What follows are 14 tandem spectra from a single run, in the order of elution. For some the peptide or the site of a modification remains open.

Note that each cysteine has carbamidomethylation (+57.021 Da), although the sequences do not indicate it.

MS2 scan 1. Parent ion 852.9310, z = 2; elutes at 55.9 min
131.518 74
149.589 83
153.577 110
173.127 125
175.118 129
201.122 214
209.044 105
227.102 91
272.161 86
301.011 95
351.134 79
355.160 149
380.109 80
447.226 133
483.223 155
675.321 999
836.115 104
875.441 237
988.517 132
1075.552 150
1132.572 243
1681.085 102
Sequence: SLAGNQGSLSIPMTNGR picked at isotope +2 (99%)
Chemical formula: C69H119N23O25S; Matched intensity: 67%; Protein: Molybdopterin synthase catalytic subunit (NITMOv2_1438, A0A0K2GA93); Organism: Nitrospira moscoviensis
Marked peaks:
175.118: y1
447.226: y4
675.321: y6
875.441: y8
988.517: y9
1075.552: y10
1132.572: y11
201.122: b2
272.161: b3
173.127: a2

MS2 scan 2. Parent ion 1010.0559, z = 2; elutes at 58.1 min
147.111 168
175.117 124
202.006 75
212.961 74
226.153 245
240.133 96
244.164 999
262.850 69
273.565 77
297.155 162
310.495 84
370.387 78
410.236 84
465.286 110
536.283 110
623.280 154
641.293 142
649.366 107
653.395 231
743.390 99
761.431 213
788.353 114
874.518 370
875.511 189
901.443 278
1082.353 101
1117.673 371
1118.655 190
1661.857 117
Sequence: YGYKEFLPKPAAPAGAIPK picked at isotope +1 (90%)
Chemical formula: C98H148N22O24; Matched intensity: 64%; Protein: 2-oxoacid:ferredoxin oxidoreductase, beta subunit (forB, A0A0K2G8D4); Organism: Nitrospira moscoviensis
Marked peaks:
147.111: y1
244.164: y2
653.395: y7
1117.673: y12
641.293: b5
788.353: b6
901.443: b7
1661.857: b16
226.153: y2-H2O
875.511: y10-NH3
623.280: b5-H2O
240.133: internal PAA
297.155: internal APAG
410.236: internal PAGAI

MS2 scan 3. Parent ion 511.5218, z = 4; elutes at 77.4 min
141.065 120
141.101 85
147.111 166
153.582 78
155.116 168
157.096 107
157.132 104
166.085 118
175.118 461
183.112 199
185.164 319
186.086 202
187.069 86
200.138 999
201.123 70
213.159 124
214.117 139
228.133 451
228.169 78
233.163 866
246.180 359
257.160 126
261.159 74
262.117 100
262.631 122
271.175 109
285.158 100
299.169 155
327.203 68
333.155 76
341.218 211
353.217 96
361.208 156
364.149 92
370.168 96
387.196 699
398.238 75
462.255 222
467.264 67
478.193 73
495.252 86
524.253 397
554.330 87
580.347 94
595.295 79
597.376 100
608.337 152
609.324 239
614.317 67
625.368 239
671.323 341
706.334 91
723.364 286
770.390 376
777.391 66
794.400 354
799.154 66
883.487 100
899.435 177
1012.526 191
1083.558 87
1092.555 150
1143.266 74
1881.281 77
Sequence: FIGVGEKLDALEVFHPDR picked at isotope +1 (99%)
Chemical formula: C94H144N24O27; Matched intensity: 34%; Protein: Signal recognition particle protein (ffh, A0A0K2GG99); Organism: Nitrospira moscoviensis
Marked peaks:
175.118: y1
387.196: y3
524.253: y4
262.631: y4++
671.323: y5
770.390: y6
899.435: y7
1012.526: y8
1083.558: y9
261.159: b2
370.168: y3-NH3
233.163: a2
214.117: internal GVG
327.203: internal IGVG

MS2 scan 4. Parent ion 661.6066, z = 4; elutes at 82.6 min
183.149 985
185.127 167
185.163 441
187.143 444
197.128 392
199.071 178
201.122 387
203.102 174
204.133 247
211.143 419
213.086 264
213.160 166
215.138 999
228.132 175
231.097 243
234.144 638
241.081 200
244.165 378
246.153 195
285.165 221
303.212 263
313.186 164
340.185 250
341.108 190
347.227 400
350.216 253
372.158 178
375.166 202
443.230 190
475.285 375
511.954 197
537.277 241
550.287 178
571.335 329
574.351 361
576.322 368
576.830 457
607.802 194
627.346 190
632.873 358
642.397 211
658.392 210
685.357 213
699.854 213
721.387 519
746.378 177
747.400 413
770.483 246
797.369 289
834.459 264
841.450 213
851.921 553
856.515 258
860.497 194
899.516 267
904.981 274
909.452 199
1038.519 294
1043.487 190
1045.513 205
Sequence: RQSAKPIEQLLTEGQELM(ox)VQISK picked at isotope +1 (99%)
Chemical formula: C113H196N32O38S; Matched intensity: 30%; Protein: Ribonuclease G (rng, A0A0K2G8M1); Organism: Nitrospira moscoviensis
Marked peaks:
234.144: y2
347.227: y3
475.285: y4
574.351: y5
721.387: y6
834.459: y7
746.378: y13++
285.165: b2
443.230: b4
571.335: b5
576.322: b10++
632.873: b11++
904.981: b16++
899.516: y8-CH4SO
537.277: y9-H2O++
340.185: internal PIE
375.166: internal M(ox)VQ

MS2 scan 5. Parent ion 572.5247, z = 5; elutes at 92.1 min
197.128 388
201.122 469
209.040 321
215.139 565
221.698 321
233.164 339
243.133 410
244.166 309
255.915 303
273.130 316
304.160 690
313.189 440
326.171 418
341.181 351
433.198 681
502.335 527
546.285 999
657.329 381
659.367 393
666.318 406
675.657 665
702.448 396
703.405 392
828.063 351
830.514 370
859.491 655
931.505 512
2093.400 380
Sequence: KKPAYTVAILGATGAVGKETLEILEER picked at isotope +1 (60%) or something unlisted (40%)
Marked peaks:
304.160: y2
433.198: y3
546.285: y4
659.367: y5
859.491: b8

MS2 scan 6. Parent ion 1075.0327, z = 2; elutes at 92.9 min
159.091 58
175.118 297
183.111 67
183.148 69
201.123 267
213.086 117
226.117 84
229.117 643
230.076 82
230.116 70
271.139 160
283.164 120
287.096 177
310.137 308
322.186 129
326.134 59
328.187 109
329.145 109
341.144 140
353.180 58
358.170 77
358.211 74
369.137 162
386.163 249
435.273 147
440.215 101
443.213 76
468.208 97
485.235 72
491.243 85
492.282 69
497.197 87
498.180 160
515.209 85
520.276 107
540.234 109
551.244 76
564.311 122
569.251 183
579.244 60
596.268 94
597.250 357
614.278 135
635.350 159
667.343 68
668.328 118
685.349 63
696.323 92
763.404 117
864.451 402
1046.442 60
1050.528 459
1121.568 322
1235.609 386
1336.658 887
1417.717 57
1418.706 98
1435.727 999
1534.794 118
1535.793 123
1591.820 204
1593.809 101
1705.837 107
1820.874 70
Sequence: VEVDNGVVTNAWTQAELFR picked at isotope +1 (99%)
Chemical formula: C95H146N26O31; Matched intensity: 73%; Protein: Putative NiFe hydrogenase large subunit (NITMOv2_1640, A0A088NAA0); Organism: Nitrospira moscoviensis
Marked peaks:
175.118: y1
322.186: y2
435.273: y3
564.311: y4
635.350: y5
763.404: y6
864.451: y7
1050.528: y8
1121.568: y9
1235.609: y10
1336.658: y11
1435.727: y12
1534.794: y13
1591.820: y14
1705.837: y15
1820.874: y16
229.117: b2
328.187: b3
443.213: b4
614.278: b6
1417.717: y12-H2O
1418.706: y12-NH3
540.234: b5-NH3
596.268: b6-H2O
597.250: b6-NH3
696.323: b7-NH3
201.123: a2
230.076: internal DN
271.139: internal NGV
287.096: internal DNG
329.145: internal VDN
386.163: internal VDNG
159.091: W immonium
1535.793: y13 isotope

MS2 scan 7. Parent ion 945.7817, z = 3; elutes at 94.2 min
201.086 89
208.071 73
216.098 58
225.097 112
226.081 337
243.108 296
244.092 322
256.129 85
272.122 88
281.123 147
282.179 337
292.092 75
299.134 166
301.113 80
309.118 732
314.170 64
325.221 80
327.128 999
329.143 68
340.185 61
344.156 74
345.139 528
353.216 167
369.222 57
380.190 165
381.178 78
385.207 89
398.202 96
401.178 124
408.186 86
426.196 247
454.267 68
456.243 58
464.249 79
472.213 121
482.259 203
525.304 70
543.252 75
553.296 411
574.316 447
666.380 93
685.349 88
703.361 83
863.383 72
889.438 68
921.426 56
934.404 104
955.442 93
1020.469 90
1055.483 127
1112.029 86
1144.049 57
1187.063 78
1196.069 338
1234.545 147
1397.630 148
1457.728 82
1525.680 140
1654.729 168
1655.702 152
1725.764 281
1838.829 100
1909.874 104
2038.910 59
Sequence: ENTVPALAEAIAEQYGSRPYMAAGTHS picked at isotope +1 (99%)
Chemical formula: C122H188N34O42S; Matched intensity: 66%; Protein: uroporphyrinogen-III C-methyltransferase (hemD, A0A0K2GBE6); Organism: Nitrospira moscoviensis
Marked peaks:
243.108: y2
344.156: y3
401.178: y4
472.213: y5
543.252: y6
934.404: y9
1234.545: y12
1397.630: y13
1525.680: y14
1654.729: y15
1725.764: y16
863.383: y16++
1838.829: y17
1909.874: y18
955.442: y18++
2038.910: y19
1055.483: y20++
1112.029: y21++
1196.069: y23++
244.092: b2
345.139: b3
225.097: y2-H2O
1187.063: y23-H2O++
226.081: b2-H2O
327.128: b3-H2O
426.196: b4-H2O
216.098: a2
201.086: internal AE
272.122: internal AEA
282.179: internal PAL
314.170: internal LAE
329.143: internal AEQ
353.216: internal PALA
385.207: internal ALAE
482.259: internal PALAE
553.296: internal PALAEA

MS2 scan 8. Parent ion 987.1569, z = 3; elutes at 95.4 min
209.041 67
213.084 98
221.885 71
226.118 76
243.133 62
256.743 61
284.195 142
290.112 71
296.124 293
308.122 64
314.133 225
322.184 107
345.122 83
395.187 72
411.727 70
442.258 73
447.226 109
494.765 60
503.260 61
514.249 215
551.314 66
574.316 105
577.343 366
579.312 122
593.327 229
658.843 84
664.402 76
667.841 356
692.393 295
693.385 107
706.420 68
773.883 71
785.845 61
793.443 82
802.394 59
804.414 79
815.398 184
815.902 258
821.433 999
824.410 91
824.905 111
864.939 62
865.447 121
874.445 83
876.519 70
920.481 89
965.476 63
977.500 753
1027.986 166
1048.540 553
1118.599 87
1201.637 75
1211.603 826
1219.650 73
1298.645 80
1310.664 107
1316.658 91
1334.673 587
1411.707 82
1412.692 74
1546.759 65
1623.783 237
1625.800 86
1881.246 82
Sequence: RVWHLEPSLTDPDTVYAGVEDAALFR picked at isotope +2 (99%)
Chemical formula: C134H201N35O41; Matched intensity: 78%; Protein: Exo-alpha-sialidase (NITMOv2_0447, A0A0K2G7E8); Organism: Nitrospira moscoviensis
Marked peaks:
322.184: y2
577.343: y5
920.481: y8
977.500: y9
1048.540: y10
1211.603: y11
1310.664: y12
1411.707: y13
1623.783: y15
442.258: b3
579.312: b4
692.393: b5
821.433: b6
503.260: b8++
1118.599: b9
1219.650: b10
1334.673: b11
667.841: b11++
1546.759: b13
773.883: b13++
824.410: b14++
804.414: b6-NH3
1201.637: b10-H2O
1316.658: b11-H2O
658.843: b11-H2O++
815.398: b14-H2O++
815.902: b14-NH3++
864.939: b15-H2O++
551.314: a4
664.402: a5
793.443: a6
213.084: internal DP
243.133: internal LE
296.124: internal EPS-H2O
314.133: internal EPS
514.249: internal PSLTD
824.905: b14++ isotope
865.447: b15-H2O++ isotope

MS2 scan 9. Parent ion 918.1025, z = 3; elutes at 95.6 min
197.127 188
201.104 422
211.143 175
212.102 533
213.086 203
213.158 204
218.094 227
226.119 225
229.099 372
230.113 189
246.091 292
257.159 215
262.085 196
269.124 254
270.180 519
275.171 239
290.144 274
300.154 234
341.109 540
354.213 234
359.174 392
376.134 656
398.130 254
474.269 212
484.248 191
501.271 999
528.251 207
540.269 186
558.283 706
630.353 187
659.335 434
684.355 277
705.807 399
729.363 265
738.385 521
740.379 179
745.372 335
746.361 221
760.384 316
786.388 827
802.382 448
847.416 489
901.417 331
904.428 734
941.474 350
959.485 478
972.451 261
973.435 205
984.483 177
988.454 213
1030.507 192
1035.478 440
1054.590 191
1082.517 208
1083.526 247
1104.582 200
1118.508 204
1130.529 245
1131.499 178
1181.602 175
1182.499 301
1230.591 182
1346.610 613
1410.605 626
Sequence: VGLLDADLYGPNIPMM(ox)MGSTTGPEQK picked at isotope +1 (70%) or VGLLDADLYGPNIPM(ox)MMGSTTGPEQK picked at isotope +1 (15%) or something unlisted (15%)
The peaks do not settle the modification site.
Protein: Iron-sulfur cluster carrier protein (mrp, A0A0K2GD16); Organism: Nitrospira moscoviensis
Marked peaks for the first candidate:
275.171: y2
501.271: y4
558.283: y5
659.335: y6
760.384: y7
847.416: y8
904.428: y9
1035.478: y10
1410.605: y13
705.807: y13++
270.180: b3
684.355: b7
257.159: y2-H2O
1346.610: y13-CH4SO
1118.508: y21-H2O++
269.124: internal GPN
300.154: internal LDA
376.134: internal PMM(ox)

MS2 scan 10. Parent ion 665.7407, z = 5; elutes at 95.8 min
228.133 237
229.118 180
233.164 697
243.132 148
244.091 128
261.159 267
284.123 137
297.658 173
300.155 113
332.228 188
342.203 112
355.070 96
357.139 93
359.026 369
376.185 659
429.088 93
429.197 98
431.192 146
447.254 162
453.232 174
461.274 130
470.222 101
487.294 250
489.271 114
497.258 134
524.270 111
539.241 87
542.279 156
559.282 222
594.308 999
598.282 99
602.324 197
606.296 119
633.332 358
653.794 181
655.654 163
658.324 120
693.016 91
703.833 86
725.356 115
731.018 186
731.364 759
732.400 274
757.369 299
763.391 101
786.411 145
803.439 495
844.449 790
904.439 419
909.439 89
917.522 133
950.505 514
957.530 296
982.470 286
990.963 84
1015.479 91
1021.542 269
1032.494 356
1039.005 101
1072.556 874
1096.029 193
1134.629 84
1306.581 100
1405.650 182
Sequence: PLTTDHPEADTQVKPGEFINIAFAVWDGKK (90%)
Chemical formula: C152H230N38O46; Matched intensity: 28%; Protein: Putative nitrite oxidoreductase, membrane subunit (NITMOv2_0740, A0A0K2G877); Organism: Nitrospira moscoviensis
Marked peaks:
332.228: y3
447.254: y4
633.332: y5
732.400: y6
803.439: y7
950.505: y8
1021.542: y9
1134.629: y10
539.241: b10++
1306.581: b12
653.794: b12++
1405.650: b13
606.296: b17+++
982.470: b18++
1039.005: b19++
693.016: b19+++
1096.029: b20++
731.018: b20+++
786.411: y7-NH3
284.123: internal PGE
431.192: internal PGEF

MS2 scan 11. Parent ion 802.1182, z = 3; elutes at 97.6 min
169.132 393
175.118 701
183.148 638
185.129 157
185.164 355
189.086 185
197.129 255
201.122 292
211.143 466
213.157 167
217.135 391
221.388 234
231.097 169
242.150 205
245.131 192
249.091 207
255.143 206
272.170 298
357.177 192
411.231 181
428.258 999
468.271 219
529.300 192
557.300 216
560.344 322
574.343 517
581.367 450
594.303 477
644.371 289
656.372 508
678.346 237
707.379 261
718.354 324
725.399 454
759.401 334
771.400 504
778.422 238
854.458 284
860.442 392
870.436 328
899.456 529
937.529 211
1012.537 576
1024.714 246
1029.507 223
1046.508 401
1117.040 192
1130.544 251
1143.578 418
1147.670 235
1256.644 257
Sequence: RLKPDDVPLLIMLQDVEPVGR picked at isotope +1 (99%)
Chemical formula: C107H183N29O31S; Matched intensity: 39%; Protein: Gamma-butyrobetaine hydroxylase-like N-terminal domain-containing protein (NITMOv2_3423, A0A0K2GFS4); Organism: Nitrospira moscoviensis
Marked peaks:
175.118: y1
428.258: y4
557.300: y5
656.372: y6
771.400: y7
899.456: y8
1012.537: y9
1143.578: y10
1256.644: y11
725.399: b6
1147.670: b10
574.343: b10++
411.231: y4-NH3
707.379: b6-H2O
357.177: internal LQD

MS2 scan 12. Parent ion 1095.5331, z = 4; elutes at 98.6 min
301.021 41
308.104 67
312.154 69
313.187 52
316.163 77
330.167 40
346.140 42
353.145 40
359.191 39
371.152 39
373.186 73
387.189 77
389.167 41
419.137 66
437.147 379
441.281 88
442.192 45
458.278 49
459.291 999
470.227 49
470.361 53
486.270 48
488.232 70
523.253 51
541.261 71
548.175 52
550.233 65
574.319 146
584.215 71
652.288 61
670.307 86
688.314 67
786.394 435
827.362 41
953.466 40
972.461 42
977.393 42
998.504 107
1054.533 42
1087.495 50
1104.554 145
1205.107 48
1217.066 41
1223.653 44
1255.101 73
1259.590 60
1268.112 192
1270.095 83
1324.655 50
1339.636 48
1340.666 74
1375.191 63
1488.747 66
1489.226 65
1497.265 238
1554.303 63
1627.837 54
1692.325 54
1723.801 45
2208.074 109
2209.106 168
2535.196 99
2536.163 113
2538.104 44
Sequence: GTEVTAEFCEFLPFAGIVVNTRPFKVENHDADPDDPKSK picked at isotope +2 (90%)
Chemical formula: C195H294N50O63S; Matched intensity: 63%; Protein: Rhamnogalacturonan lyase domain-containing protein (NITMOv2_3655, A0A0K2GHF5); Organism: Nitrospira moscoviensis
Marked peaks:
459.291: y4
574.319: y5
786.394: y7
972.461: y9
1087.495: y10
1205.107: y21++
1375.191: y25++
1497.265: y27++
998.504: y27+++
387.189: b4
488.232: b5
688.314: b7
441.281: y4-H2O
1488.747: y27-NH3++
470.227: b5-H2O
541.261: b6-H2O
670.307: b7-H2O
977.393: b9-H2O
359.191: a4
308.104: internal FC
312.154: internal TEV-H2O
313.187: internal VVN
316.163: internal PFA
330.167: internal TEV
373.186: internal PFAG
419.137: internal EFC-H2O
437.147: internal EFC
486.270: internal PFAGI
550.233: internal CEFL
584.215: internal FCEF

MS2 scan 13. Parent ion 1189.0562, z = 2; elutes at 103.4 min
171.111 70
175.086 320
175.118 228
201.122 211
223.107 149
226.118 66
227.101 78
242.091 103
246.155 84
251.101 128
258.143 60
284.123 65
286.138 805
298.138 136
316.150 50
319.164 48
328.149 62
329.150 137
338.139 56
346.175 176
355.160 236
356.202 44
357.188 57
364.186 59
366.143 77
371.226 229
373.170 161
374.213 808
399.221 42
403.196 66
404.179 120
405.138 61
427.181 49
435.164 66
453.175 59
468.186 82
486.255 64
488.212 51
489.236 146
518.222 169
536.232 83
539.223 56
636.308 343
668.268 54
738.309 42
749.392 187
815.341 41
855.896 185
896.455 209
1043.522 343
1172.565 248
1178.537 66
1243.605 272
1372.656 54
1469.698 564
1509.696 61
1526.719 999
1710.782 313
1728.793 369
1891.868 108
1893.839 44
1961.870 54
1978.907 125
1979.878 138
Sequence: LGDISYW(ox)GPEAEFFIFDQAR (90%)
Chemical formula: C112H153N25O33; Matched intensity: 82%; Protein: Glutamine synthetase (glnA, A0A0K2G9R8); Organism: Nitrospira moscoviensis
Marked peaks:
175.118: y1
246.155: y2
374.213: y3
489.236: y4
636.308: y5
749.392: y6
896.455: y7
1043.522: y8
1172.565: y9
1243.605: y10
1372.656: y11
1469.698: y12
1526.719: y13
1728.793: y14
1891.868: y15
1978.907: y16
171.111: b2
286.138: b3
399.221: b4
486.255: b5
356.202: y3-H2O
357.188: y3-NH3
1509.696: y13-NH3
1710.782: y14-H2O
855.896: y14-H2O++
1961.870: y16-NH3
258.143: a3
371.226: a4
201.122: internal IS
223.107: internal SY-CO
227.101: internal PE
251.101: internal SY
284.123: internal GPE
298.138: internal PEA
316.150: internal DIS
346.175: internal ISY-H2O
355.160: internal GPEA
364.186: internal ISY
366.143: internal YW(ox)
373.170: internal GDIS
427.181: internal PEAE
435.164: internal SYW(ox)-H2O
453.175: internal SYW(ox)

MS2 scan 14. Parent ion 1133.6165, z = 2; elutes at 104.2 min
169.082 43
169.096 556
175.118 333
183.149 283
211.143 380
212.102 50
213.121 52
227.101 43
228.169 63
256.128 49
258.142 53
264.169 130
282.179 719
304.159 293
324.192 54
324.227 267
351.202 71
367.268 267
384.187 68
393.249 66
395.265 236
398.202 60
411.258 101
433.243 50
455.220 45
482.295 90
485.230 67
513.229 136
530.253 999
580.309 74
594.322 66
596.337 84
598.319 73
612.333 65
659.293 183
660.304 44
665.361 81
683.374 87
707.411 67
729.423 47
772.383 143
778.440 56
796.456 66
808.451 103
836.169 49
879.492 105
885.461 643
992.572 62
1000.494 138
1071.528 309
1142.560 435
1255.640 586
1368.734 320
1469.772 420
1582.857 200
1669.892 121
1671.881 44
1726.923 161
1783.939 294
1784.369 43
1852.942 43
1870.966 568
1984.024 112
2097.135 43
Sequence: APLLSGGSLTILAADLLEPEER picked at isotope +1 (99%)
Chemical formula: C100H169N25O34; Matched intensity: 88%; Protein: Uncharacterized protein (NITMOv2_3138, A0A0K2GG02); Organism: Nitrospira moscoviensis
Marked peaks:
175.118: y1
304.159: y2
530.253: y4
659.293: y5
772.383: y6
885.461: y7
1000.494: y8
1071.528: y9
1142.560: y10
1255.640: y11
1368.734: y12
1469.772: y13
1582.857: y14
1669.892: y15
1726.923: y16
1783.939: y17
1870.966: y18
1984.024: y19
2097.135: y20
169.096: b2
282.179: b3
395.265: b4
482.295: b5
596.337: b7
683.374: b8
796.456: b9
513.229: y4-NH3
1852.942: y18-H2O
264.169: b3-H2O
665.361: b8-H2O
778.440: b9-H2O
879.492: b10-H2O
992.572: b11-H2O
367.268: a4
183.149: internal PL-CO
211.143: internal PL
227.101: internal EP
258.142: internal LSG
324.227: internal PLL
411.258: internal PLLS

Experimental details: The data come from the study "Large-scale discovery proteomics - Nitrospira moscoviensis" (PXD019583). Species: Nitrospira moscoviensis. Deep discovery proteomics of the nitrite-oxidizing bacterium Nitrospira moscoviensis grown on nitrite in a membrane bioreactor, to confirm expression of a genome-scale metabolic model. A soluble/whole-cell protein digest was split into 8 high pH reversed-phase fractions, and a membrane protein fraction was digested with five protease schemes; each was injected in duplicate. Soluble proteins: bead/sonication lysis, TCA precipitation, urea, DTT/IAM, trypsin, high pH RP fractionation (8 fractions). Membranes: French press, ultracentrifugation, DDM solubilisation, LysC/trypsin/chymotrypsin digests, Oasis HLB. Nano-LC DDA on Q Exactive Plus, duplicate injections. The sample: run type: fraction series; strain: M-1; genome: NZ_CP011801.1; material: cells; medium: NOB mineral salts medium with nitrite; setting: membrane bioreactor, steady state; extract: soluble protein fraction, high pH reversed-phase fractionated; fraction: high pH fraction 6. Proteolysis was carried out with trypsin.